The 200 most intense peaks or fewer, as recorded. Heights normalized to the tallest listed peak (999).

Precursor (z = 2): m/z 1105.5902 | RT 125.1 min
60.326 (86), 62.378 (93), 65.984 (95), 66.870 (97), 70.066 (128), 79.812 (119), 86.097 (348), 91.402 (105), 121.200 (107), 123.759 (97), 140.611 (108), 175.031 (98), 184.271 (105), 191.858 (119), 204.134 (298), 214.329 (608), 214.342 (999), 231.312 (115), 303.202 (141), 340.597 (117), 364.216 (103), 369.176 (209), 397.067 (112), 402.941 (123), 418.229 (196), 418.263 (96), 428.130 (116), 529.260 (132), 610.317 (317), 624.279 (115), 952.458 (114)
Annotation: 204.134 y2+, 303.202 y3+, 418.229 y4+, 610.317 b7+, 529.260 y5-NH3+, 369.176 internal-PDGV, 70.066 imm. P, 86.097 imm. L/I
Proposed sequence: AGIPDGVINVITTDANLQDVGK, weak
Precursor neutral mass: 2209.166 Da

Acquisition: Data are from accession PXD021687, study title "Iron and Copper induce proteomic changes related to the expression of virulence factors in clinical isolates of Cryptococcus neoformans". Species: Cryptococcus neoformans VNI. The sample: strain: clinical isolate 2807 (VNI); material: cytoplasmic protein extract of yeast cells; medium: minimal medium. Peptides were generated by digestion with trypsin. Run on Q Exactive HF.